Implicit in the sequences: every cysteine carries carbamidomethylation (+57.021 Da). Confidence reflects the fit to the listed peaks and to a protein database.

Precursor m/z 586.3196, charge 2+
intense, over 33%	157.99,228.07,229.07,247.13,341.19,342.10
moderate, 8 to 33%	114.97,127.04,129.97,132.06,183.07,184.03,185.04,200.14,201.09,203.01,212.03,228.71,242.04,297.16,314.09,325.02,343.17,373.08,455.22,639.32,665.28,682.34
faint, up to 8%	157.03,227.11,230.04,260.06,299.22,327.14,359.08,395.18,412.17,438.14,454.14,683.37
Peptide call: (+43.01)-NALLNLVGSDL
Match probability: 0.85
Chemical formula: C50H86N14O18; Theoretical neutral mass: 1170.6245 Da; Share of listed intensity explained: 60%; Bonds covered: 7 of 10; Order not fixed by the main ion series: N5-L6, V7-S9
Fragment annotation: 129.97 [a1]; 132.06 [y1]; 157.99 [b1]; 201.09 [a2]; 212.03 [b2-17]; 229.07 [b2]; 247.13 [y2]; 314.09 [a3]; 325.02 [b3-17]; 342.10 [b3]; 373.08 [y4-18]; 438.14 [b4-17]; 455.22 [b4]; 665.28 [b6-17]; 682.34 [b6]; 683.37 [b6 M+1]

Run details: The proteins were cleaved with trypsin. Precursor fragmentation: HCD. Fragment tolerance: 0.5 m/z.